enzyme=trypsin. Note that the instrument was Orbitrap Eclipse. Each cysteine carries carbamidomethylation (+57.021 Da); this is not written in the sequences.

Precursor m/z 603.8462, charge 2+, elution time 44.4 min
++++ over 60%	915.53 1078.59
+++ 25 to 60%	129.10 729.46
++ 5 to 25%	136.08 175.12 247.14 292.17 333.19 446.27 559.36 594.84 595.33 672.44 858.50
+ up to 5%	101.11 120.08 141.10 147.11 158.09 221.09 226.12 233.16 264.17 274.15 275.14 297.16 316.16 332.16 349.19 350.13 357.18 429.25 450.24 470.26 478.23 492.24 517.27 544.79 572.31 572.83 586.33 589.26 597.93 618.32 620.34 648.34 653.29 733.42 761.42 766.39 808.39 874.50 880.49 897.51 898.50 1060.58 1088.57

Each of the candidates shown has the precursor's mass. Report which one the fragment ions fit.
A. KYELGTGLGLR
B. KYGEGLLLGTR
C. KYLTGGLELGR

The answer is KYGEGLLLGTR, option B. Tally of matched b and y ions: 4 for A, 15 for B and 6 for C.

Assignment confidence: confident
Peak labels:
| m/z | ion |
|---|---|
| 175.12 | y1 |
| 333.19 | y3 |
| 446.27 | y4 |
| 559.36 | y5 |
| 672.44 | y6 |
| 729.46 | y7 |
| 858.50 | y8 |
| 915.53 | y9 |
| 1078.59 | y10 |
| 292.17 | b2 |
| 349.19 | b3 |
| 478.23 | b4 |
| 648.34 | b6 |
| 761.42 | b7 |
| 874.50 | b8 |
| 158.09 | y1-NH3 |
| 316.16 | y3-NH3 |
| 429.25 | y4-NH3 |
| 897.51 | y9-H2O |
| 898.50 | y9-NH3 |
| 1060.58 | y10-H2O |
| 274.15 | b2-H2O |
| 275.14 | b2-NH3 |
| 332.16 | b3-NH3 |
| 101.11 | a1 |
| 264.17 | a2 |
| 450.24 | a4 |
| 620.34 | a6 |
| 594.84 | precursor-H2O^2+ |
| 595.33 | precursor-NH3^2+ |
| 221.09 | internal YG |
| 350.13 | internal YGE |
| 357.18 | internal GEGL |
| 136.08 | imm(Y) |